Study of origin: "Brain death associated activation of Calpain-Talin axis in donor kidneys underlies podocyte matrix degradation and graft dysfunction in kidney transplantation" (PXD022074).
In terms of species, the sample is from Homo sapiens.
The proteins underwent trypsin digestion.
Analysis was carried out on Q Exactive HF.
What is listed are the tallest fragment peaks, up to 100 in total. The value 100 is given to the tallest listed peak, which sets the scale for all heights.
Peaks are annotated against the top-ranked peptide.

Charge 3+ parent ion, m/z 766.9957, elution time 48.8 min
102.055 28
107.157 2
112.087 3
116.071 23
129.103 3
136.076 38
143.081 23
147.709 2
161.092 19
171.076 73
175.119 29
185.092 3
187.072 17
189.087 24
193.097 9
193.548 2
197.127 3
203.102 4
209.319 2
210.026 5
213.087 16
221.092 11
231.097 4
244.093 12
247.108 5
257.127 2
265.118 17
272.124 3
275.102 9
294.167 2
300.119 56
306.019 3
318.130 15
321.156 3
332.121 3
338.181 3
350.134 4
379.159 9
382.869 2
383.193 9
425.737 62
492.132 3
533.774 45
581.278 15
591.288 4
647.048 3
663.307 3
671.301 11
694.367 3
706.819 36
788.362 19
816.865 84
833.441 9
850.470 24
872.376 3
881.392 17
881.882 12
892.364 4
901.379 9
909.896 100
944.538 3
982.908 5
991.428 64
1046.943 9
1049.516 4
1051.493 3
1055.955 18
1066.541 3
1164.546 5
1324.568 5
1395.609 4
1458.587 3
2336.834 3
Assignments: [(175.119, "y1"), (338.181, "y2"), (581.278, "y4"), (850.470, "y6"), (425.737, "y6²⁺"), (1066.541, "y8"), (533.774, "y8²⁺"), (591.288, "y9²⁺"), (671.301, "y10²⁺"), (706.819, "y11²⁺"), (788.362, "y12²⁺"), (816.865, "y13²⁺"), (881.392, "y14²⁺"), (909.896, "y15²⁺"), (991.428, "y16²⁺"), (1055.955, "y17²⁺"), (189.087, "b2"), (318.130, "b3"), (321.156, "y2-NH3"), (833.441, "y6-NH3"), (1049.516, "y8-NH3"), (1164.546, "y9-NH3"), (1324.568, "y10-NH3"), (1395.609, "y11-NH3"), (872.376, "y14-H2O²⁺"), (901.379, "y15-NH3²⁺"), (982.908, "y16-NH3²⁺"), (1046.943, "y17-H2O²⁺"), (171.076, "b2-H2O"), (300.119, "b3-H2O"), (161.092, "a2"), (187.072, "int(GE)"), (193.097, "int(YG-CO)"), (203.102, "int(TE-CO)"), (213.087, "int(TE-H2O)"), (221.092, "int(YG)"), (231.097, "int(TE)"), (244.093, "int(GEG)"), (350.134, "int(EYG)"), (102.055, "imm E"), (112.087, "imm R-NH3"), (136.076, "imm Y")]
Rank 1: STEYGEGYAC[Carbamidomethyl]DTDLRGWYR [very strong, 99%]
Modified residues: carbamidomethylation on C10 | Calculated monoisotopic mass: 2297.9648 Da | Explained intensity: 84% | Bonds covered: 14 of 18 | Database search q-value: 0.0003 | Source protein: Uromodulin (UMOD, P07911) | Organism: Homo sapiens